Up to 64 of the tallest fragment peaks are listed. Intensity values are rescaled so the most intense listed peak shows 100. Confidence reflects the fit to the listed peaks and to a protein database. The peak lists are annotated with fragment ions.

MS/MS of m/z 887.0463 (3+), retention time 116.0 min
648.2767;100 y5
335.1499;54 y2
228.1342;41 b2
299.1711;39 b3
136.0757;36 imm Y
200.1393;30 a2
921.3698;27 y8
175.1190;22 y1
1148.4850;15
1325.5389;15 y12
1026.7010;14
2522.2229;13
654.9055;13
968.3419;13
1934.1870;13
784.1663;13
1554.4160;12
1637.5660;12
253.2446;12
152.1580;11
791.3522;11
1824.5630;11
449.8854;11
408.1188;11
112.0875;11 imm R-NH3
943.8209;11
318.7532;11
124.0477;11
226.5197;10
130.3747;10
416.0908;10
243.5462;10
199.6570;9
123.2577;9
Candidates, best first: {"NIAVGLSC[+57.0215]TESSDPSGYSADPTDC[+57.0215]R": 0.90}
PTMs: carbamidomethylation on C8 and carbamidomethylation on C24
Chemical formula: C106H167N31O45S2
Monoisotopic mass: 2658.1174 Da
Share of listed intensity explained: 58%
Source protein: Bm667, isoform a (Bm667, A0A0K0JP68)
Residues: 195-219
Species: Brugia malayi
Residues the ladder does not order: N1-I2, V4-D13, P14-Y17, S18-D20, P21-D23

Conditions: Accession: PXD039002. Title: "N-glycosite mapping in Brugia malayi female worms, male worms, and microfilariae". Source organism: Brugia malayi. Conditions of this sample: material: whole worms; time: adult male; treatment: PNGase F deglycosylation in 18O water; extract: total tryptic peptides (no enrichment). The proteins were cleaved with trypsin. Spectra were acquired on Q Exactive.